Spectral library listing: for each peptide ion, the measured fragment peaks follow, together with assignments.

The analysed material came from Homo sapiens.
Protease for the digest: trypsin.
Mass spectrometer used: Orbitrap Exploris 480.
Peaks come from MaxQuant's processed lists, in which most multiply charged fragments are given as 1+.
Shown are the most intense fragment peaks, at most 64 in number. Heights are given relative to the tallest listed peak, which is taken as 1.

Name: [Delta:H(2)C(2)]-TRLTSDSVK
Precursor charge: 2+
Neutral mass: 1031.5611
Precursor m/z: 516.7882
peak  m/z  rel. int.  assignment
1  110.071  0.058
2  112.087  0.020  imm(R-NH3)
3  116.071  0.024
4  129.066  0.020
5  129.102  0.420  y1-H2O
6  130.086  0.451  y1-NH3
7  136.076  0.062
8  143.118  0.039
9  147.113  0.688  y1
10  155.082  0.036
11  155.118  0.025
12  159.077  0.029
13  159.113  0.042
14  171.113  0.041
15  175.119  0.103
16  178.053  0.020
17  187.144  0.026
18  210.025  0.089
19  223.119  0.026
20  225.122  0.019
21  228.171  0.018  y2-H2O
22  232.807  0.019
23  241.130  0.036
24  246.181  0.101  y2
25  254.150  0.028
26  267.146  0.022  b2-NH3
27  273.736  0.019
28  274.188  0.037
29  333.213  0.160  y3
30  350.685  0.038  b6++
31  372.189  0.042
32  385.196  0.036  b7-H2O++
33  394.201  0.045  b7++
34  415.708  0.026
35  427.695  0.020
36  453.256  0.058  y8++
37  485.768  0.048
38  499.265  0.028
39  499.307  0.031
40  502.021  0.031
41  537.690  0.018
42  584.352  0.025
43  636.323  0.040  y6
44  638.472  0.018
45  656.338  0.168
46  683.352  0.018
47  700.363  0.324  b6
48  725.357  0.056
49  726.348  0.027
50  743.369  0.212
51  749.404  0.059  y7
52  759.402  0.030  a7
53  769.382  0.097  b7-H2O
54  787.396  0.479  b7
55  814.442  0.114
56  815.433  0.023
57  842.438  0.144
58  858.469  0.289  a8
59  860.449  0.035
60  863.448  0.051
61  886.465  0.174  b8
62  888.482  0.068  y8-NH3
63  988.543  1.000
64  1014.555  0.124
END
Probability correct: 85%

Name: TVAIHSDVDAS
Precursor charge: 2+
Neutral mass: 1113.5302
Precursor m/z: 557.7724
peak  m/z  rel. int.  assignment
1  110.071  0.393  imm(H)
2  112.087  0.090
3  126.055  0.114
4  126.091  0.086
5  128.071  0.083
6  128.107  0.048
7  129.066  0.070
8  129.102  0.195
9  130.086  0.069
10  136.062  0.113
11  136.075  0.085
12  141.066  0.050
13  144.066  0.046
14  147.113  0.054
15  152.057  0.065
16  155.082  0.070
17  156.077  0.053
18  158.093  0.062
19  159.076  0.153  y2-H2O
20  167.019  0.045
21  171.077  0.180
22  173.128  1.000  a2
23  175.119  0.178
24  177.087  0.161  y2
25  183.149  0.046
26  187.108  0.051
27  189.087  0.166
28  199.071  0.091
29  201.123  0.274  b2
30  217.082  0.059
31  225.098  0.045
32  225.986  0.042
33  251.150  0.047
34  272.160  0.081  b3
35  274.103  0.050  y3-H2O
36  296.125  0.058
37  303.214  0.058
38  318.792  0.067
39  322.187  0.106  int. AIH
40  345.224  0.201
41  409.219  0.062  int. AIHS
42  416.369  0.044
43  459.267  0.155
44  460.250  0.080
45  487.679  0.076
46  494.310  0.052  a5
47  522.303  0.078  b5
48  524.243  0.087
49  554.220  0.234
50  572.349  0.121
51  595.321  0.057
52  623.313  0.101
53  673.398  0.057
54  711.001  0.046
55  724.359  0.107  b7
56  730.300  0.046  y7
57  738.341  0.461
58  788.430  0.047
59  809.380  0.094
60  823.426  0.068  b8
61  896.417  0.053  y9-H2O
62  938.456  0.379  b9
63  1009.504  0.060
64  1113.584  0.250
END
Probability correct: 99%